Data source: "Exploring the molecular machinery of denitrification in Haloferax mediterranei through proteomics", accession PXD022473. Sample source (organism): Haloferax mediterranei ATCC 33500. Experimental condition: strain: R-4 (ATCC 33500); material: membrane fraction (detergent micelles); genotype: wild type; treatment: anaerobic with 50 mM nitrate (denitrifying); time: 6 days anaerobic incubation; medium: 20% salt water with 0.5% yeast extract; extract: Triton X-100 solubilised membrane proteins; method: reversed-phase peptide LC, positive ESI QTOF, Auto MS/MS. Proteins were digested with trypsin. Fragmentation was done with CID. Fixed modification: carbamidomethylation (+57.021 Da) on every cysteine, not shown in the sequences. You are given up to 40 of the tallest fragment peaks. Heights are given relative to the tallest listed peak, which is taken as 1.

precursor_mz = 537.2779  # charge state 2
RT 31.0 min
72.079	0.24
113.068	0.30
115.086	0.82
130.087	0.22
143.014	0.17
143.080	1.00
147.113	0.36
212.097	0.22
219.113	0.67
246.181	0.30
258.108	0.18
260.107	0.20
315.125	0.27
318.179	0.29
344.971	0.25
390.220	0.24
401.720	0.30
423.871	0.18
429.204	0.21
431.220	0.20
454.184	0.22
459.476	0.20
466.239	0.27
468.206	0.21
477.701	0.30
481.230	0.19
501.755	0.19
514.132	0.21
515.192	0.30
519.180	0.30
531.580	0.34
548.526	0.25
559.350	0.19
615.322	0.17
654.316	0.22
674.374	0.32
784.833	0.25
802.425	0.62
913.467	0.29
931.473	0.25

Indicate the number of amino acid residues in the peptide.
11 amino acid residues.

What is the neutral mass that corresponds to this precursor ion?
1072.541 Da, i.e. (m/z − 1.00728) × 2.

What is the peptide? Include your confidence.
AAEGADLAEVK
Confidence: 99%

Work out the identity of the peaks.
72.08 (imm. V); 115.09 (a2); 130.09 (y1-17); 143.08 (b2); 147.11 (y1); 246.18 (y2); 258.11 (internal AEG); 401.72 (y8^2); 466.24 (y9^2); 501.76 (y10^2); 559.35 (y5); 674.37 (y6); 802.43 (y8); 913.47 (y9-18); 931.47 (y9)

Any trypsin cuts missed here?
None.

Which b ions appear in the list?
b2.

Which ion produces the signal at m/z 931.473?
m/z 931.473 is labelled y9, which refers to the last 9 residues (EGADLAEVK), charge 1+.

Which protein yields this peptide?
Dihydroxyacetone kinase (dhaK, I3R503), residues 163 to 173.